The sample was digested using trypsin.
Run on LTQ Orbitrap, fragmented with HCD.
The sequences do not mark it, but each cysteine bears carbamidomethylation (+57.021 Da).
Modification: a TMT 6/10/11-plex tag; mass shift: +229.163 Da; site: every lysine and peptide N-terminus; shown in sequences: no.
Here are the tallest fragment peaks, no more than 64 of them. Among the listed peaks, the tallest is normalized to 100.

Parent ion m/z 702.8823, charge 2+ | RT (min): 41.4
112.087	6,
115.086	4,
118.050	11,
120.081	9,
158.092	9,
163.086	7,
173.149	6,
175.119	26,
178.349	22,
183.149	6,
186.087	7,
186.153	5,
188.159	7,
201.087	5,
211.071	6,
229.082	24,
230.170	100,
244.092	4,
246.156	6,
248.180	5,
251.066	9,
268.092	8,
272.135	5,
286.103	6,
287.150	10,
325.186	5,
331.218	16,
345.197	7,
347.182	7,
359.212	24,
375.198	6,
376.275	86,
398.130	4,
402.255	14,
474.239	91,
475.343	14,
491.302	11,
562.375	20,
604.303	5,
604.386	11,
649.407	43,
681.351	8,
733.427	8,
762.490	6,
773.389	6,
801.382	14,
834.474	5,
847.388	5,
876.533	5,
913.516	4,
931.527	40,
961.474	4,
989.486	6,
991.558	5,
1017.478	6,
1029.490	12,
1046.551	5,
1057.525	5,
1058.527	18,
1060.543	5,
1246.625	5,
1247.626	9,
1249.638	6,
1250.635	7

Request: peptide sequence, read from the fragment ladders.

Given a precursor m/z of 702.8823 and a charge of 2+, the neutral mass equals 1403.750 Da.

The y series goes from the C-terminus, and its starting value is water plus a proton (19.018):
y1 376.275: +357.257 = K(+229.16)
y2 491.302: +115.027 = D
y3 604.386: +113.084 = L/I
y4 733.427: +129.041 = E
y5 834.474: +101.047 = T
y6 931.527: +97.053 = P
y7 1046.551: +115.024 = D
Step from the last y ion to MH+: 358.21 = E with the terminal +229.16

b ladder as read from the N-terminus, with a proton (1.007) as the base:
b1 359.212: +358.205 = E with the terminal +229.16
b2 474.239: +115.027 = D
b? 801.382: +327.143 = an unresolved gap
b? 1029.490: +228.108 = tentatively D + L/I, or E + V, or M + P, order unknown
From the last b ion to the whole peptide (MH+ - H2O): 357.26 = K(+229.16)

The peptide in the match is EDPTELDK, at 1403.755 Da by calculation. Telling L from I takes more than these masses.

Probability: 0.99
Identified fragments: 230.170 whole tag | 474.239 b2 | 376.275 y1 | 931.527 y6 | 359.212 b1 | 331.218 a1 | 801.382 b5 | 1029.490 b7 | 604.386 y3 | 491.302 y2 | 733.427 y4 | 773.389 a5 | 834.474 y5 | 1046.551 y7 | 913.516 y6-H2O